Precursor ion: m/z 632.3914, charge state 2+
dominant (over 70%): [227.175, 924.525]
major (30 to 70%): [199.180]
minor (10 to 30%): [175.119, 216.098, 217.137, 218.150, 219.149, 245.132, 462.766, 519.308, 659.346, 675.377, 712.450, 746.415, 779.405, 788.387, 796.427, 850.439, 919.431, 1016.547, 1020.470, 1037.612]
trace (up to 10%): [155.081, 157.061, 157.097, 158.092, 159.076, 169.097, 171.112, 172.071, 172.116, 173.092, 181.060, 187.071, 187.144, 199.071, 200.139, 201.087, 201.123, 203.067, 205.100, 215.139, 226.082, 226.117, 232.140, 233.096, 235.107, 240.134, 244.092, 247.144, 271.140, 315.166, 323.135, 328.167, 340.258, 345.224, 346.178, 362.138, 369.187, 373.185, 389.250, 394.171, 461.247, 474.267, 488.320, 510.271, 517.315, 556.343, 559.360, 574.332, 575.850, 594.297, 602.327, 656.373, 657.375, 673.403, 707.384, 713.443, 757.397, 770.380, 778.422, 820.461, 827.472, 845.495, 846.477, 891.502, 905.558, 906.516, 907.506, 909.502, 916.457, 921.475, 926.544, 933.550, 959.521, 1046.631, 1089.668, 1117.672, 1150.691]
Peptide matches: {"LLLPDRPGALAK": "very high, 99%"}
PTMs: none
Elemental formula: C58H102N16O15
Calculated mass: 1262.7711 Da
Precursor mass error: -2.2 ppm
Intensity explained: 43%
Bond coverage: 9 of 11
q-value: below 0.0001
Organism: Ruegeria pomeroyi
Observed mass: 1262.768 Da
Labelled peaks: 218.150 y2, 556.343 y6, 712.450 y7, 827.472 y8, 924.525 y9, 462.766 y9^2, 1037.612 y10, 519.308 y10^2, 1150.691 y11, 575.850 y11^2, 227.175 b2, 340.258 b3, 933.550 b9, 1046.631 b10, 1117.672 b11, 200.139 y2-H2O, 201.123 y2-NH3, 906.516 y9-H2O, 907.506 y9-NH3, 845.495 b8-NH3, 199.180 a2, 905.558 a9, 155.081 int(PG), 226.117 int(PGA), 369.187 int(PDR), 594.297 int(PDRPGA)

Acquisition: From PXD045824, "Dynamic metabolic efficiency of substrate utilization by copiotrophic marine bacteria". The study's record names Alteromonas macleodii and Ruegeria pomeroyi DSS-3. The sample: strain: DSS-3; material: cells; medium: acetate. Proteins were subjected to digestion with trypsin. The instrument used was Orbitrap Fusion.